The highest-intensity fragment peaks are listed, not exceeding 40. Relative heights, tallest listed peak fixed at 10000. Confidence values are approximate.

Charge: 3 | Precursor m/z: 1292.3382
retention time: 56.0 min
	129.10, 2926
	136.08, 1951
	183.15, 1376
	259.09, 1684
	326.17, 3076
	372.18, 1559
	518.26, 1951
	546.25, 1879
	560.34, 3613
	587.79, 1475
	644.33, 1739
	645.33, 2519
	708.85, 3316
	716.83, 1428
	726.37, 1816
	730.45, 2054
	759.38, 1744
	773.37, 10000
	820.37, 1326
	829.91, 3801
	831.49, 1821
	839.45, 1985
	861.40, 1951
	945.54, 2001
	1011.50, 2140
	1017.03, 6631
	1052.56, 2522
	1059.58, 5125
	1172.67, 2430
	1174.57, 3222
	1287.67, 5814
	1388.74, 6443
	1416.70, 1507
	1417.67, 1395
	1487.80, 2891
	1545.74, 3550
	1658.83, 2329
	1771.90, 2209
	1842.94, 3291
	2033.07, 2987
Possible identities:
1) KPEEIELGDYIEEIIAPIDGYVTDINNTGITNVVK | confident, 99%
Formula: C173H276N40O60 | Calculated monoisotopic mass: 3873.9775 Da | Precursor mass error: +3.9 ppm | Bond coverage: 18 of 34 | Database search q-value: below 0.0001 | Residues whose order the peaks leave open: K1-E6, G8-D9, P17-Y21, T23-D24, G29-I30, T31-K35
Ions assigned: [(560.34, "y5"), (730.45, "y7"), (831.49, "y8"), (945.54, "y9"), (1059.58, "y10"), (1172.67, "y11"), (1388.74, "y13"), (1487.80, "y14"), (2033.07, "y19"), (1017.03, "y19^2+"), (1052.56, "y20^2+"), (726.37, "b6"), (839.45, "b7"), (1011.50, "b9"), (1174.57, "b10"), (587.79, "b10^2+"), (644.33, "b11^2+"), (1416.70, "b12"), (708.85, "b12^2+"), (1545.74, "b13"), (773.37, "b13^2+"), (1658.83, "b14"), (829.91, "b14^2+"), (1771.90, "b15"), (1842.94, "b16"), (129.10, "y1-18"), (259.09, "internal EE"), (326.17, "internal PID"), (372.18, "internal EEI"), (546.25, "internal PIDGY"), (645.33, "internal PIDGYV"), (136.08, "imm Y")]

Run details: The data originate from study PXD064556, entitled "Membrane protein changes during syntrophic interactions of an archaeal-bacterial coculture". The study's record names Nitratidesulfovibrio vulgaris str. Hildenborough and Methanococcus maripaludis S2. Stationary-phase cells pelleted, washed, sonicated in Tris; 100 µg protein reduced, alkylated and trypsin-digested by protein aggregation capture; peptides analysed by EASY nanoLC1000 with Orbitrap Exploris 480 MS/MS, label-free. Sample details: treatment: monoculture; material: whole cells; medium: CCMA medium, anaerobic, 37 °C; time: stationary phase. Proteins were proteolysed with trypsin. Acquired on Orbitrap Exploris 480 with HCD.